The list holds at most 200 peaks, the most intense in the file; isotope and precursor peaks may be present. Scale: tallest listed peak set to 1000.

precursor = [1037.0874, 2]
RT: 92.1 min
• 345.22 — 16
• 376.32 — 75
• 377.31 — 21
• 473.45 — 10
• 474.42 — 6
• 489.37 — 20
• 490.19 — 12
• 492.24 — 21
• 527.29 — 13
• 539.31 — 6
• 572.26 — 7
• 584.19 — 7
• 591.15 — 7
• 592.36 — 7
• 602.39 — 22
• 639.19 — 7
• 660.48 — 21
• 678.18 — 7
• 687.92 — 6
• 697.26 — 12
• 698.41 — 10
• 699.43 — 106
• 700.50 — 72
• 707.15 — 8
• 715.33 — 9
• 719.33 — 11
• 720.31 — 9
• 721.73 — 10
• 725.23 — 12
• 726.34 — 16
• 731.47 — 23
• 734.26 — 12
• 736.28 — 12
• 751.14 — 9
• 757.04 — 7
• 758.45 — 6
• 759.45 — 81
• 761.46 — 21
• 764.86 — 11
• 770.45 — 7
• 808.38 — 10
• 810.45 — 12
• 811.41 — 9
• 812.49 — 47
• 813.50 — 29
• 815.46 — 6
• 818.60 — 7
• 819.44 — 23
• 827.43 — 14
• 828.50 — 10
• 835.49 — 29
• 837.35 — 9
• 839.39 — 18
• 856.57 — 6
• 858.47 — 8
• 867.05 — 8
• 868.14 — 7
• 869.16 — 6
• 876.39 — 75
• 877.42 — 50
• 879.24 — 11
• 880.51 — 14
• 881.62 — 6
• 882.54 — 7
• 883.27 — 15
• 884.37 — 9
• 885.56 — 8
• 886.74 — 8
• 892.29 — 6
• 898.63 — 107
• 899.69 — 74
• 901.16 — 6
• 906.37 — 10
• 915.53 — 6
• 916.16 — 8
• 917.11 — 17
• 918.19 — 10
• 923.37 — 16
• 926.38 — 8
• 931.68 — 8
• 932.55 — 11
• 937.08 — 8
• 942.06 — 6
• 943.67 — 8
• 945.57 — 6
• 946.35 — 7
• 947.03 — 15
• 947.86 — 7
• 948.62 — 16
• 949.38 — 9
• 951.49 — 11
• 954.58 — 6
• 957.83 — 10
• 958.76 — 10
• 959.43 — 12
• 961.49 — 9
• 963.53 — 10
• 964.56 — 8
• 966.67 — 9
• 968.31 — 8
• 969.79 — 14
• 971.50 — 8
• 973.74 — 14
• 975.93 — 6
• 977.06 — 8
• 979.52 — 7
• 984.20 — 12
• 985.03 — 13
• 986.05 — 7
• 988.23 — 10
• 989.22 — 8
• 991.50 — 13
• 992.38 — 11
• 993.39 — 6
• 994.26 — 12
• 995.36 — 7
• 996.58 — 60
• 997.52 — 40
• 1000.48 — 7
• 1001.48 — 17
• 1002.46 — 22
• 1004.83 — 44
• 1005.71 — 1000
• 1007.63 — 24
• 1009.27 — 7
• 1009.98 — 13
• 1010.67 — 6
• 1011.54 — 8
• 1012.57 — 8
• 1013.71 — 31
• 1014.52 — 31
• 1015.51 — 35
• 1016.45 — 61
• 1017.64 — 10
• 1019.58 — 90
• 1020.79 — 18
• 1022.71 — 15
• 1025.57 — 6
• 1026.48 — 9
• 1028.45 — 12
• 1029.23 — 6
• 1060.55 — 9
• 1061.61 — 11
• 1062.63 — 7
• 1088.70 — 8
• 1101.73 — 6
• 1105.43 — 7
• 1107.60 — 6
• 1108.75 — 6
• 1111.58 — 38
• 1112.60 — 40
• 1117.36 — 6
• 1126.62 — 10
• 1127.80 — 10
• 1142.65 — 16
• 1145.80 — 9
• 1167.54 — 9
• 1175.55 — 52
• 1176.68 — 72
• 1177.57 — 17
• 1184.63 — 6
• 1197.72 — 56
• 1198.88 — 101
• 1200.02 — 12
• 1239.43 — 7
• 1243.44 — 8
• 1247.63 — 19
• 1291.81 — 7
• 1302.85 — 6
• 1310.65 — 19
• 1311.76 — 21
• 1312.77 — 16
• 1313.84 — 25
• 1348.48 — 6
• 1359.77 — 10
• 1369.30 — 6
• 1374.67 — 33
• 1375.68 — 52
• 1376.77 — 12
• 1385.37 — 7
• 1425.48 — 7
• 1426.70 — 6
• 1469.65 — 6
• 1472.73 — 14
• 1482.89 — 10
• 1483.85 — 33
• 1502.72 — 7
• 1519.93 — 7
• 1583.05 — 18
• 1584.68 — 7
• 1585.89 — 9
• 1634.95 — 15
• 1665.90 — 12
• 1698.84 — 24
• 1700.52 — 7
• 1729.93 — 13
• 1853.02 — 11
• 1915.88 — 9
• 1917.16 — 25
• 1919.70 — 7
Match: (+229.16)-DM(+15.99)VGLDALDAQPLLK(+229.16)
Probability: 99%
Formula: C86[13C]8H159N19[15N]2O28S
Theoretical neutral mass: 2072.1593 Da
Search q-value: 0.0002
Protein match: Angiotensin-converting enzyme (ACE, P12821)
Protein positions: 587-601
Taxon: Homo sapiens
Precursor neutral mass: 2072.160 Da
Residues whose order the peaks leave open: D1-M2, V3-L5, A7-L8, A10-Q11
Ion assignments:
- 376.32: y1
- 377.31: y1 isotope
- 492.24: b2
- 602.39: y3
- 699.43: y4
- 761.46: b5
- 876.39: b6
- 877.42: b6 isotope
- 898.63: y6
- 899.69: y6 isotope
- 996.58: y7-17
- 997.52: y7-17 isotope
- 1013.71: y7
- 1175.55: b9
- 1197.72: y9
- 1374.67: b11

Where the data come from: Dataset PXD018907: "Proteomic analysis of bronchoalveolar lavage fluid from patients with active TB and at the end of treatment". The specimen is from Homo sapiens. Exploratory study of the host proteome in bronchoalveolar lavage fluid supernatant from tuberculosis patients, comparing active pretreatment TB cases with clinically cured patients at the end of standard 6-month therapy (one of whom later relapsed). All ten patient samples were multiplexed in a single TMT 10-plex set and fractionated into 10 fractions before LC-MS. The sample: material: bronchoalveolar lavage fluid supernatant; mixed groups: active TB pretreatment and end of treatment in one TMT set; extract: albumin and IgG depleted, C18 StageTip fractionated peptides; fraction: fraction 3. The proteins had been digested by trypsin. Fragmentation: CID; instrument: Orbitrap Fusion Lumos. Fragment masses are of low resolution, good to about 0.5 m/z.